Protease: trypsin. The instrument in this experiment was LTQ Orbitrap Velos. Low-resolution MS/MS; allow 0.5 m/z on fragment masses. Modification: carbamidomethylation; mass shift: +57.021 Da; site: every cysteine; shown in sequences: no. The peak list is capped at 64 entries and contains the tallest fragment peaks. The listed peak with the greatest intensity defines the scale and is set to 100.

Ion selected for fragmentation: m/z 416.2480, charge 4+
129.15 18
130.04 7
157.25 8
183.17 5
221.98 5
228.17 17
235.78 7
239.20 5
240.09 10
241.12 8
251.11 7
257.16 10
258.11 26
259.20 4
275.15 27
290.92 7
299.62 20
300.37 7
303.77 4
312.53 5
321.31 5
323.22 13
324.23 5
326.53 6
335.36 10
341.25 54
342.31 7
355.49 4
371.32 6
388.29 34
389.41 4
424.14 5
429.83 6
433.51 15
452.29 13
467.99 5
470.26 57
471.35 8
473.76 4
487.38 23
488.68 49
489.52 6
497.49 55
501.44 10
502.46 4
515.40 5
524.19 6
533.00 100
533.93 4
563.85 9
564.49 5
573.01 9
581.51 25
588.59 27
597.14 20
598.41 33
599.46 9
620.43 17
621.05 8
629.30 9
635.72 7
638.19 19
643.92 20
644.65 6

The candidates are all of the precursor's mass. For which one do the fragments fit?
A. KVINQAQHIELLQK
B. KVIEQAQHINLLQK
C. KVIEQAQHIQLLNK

B, peptide KVIEQAQHINLLQK.

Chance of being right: 0.99
Interpreted peaks:
- b2, 228.17
- y2-H2O, 257.16
- y2-NH3, 258.11
- y2, 275.15
- b3-H2O, 323.22
- b6^2+, 335.36
- b3, 341.25
- y3, 388.29
- y3 isotope, 389.41
- y7^2+, 433.51
- b4-H2O, 452.29
- b4, 470.26
- b4 isotope, 471.35
- y8^2+, 497.49
- y4, 501.44
- y4 isotope, 502.46
- y9^2+, 533.00
- b10^2+, 581.51
- y10^2+, 597.14
- b5, 598.41
- b5 isotope, 599.46
- b11^2+, 638.19